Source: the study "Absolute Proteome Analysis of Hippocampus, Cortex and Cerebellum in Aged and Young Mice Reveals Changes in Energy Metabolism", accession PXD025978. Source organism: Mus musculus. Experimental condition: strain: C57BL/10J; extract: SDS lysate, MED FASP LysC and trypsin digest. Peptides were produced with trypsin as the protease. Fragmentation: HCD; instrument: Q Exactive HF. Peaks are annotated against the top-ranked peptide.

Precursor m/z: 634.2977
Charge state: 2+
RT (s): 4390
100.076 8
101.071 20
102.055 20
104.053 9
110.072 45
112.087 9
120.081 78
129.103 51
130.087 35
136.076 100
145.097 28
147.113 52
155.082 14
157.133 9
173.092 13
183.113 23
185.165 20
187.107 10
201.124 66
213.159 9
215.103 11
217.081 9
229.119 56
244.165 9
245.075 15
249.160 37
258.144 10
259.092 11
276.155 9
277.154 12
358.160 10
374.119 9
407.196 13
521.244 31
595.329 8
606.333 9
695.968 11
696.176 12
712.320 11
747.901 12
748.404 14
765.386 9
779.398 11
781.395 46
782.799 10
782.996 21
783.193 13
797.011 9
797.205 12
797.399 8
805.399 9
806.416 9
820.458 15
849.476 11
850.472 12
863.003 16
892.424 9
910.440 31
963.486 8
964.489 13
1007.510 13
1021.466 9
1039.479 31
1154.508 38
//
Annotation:
imm F	120.081
a_2	201.124
b_2	229.119
y_1	147.113
y_1-H2O	129.103
y_6	781.395
y_9	1154.508
y_1-NH3	130.087
y_4	521.244
y_8	1039.479
y_7	910.440
imm E	102.055
DE internal	245.075
y_3	407.196
EE internal	259.092
y_2-H2O	258.144
b_3	358.160
DEE internal	374.119
y_8-H2O	1021.466
y_2	276.155
imm M	104.053
y_7-H2O	892.424
DE-CO internal	217.081
Best candidate: LDEEFLNMEK
Confidence: almost certain, 99%
Elemental formula: C55H86N12O20S | Theoretical neutral mass: 1266.5802 Da | Mass error: +0.5 ppm | From protein: Endophilin-A3 (Sh3gl3, Q62421) | Observed mass: 1266.581 Da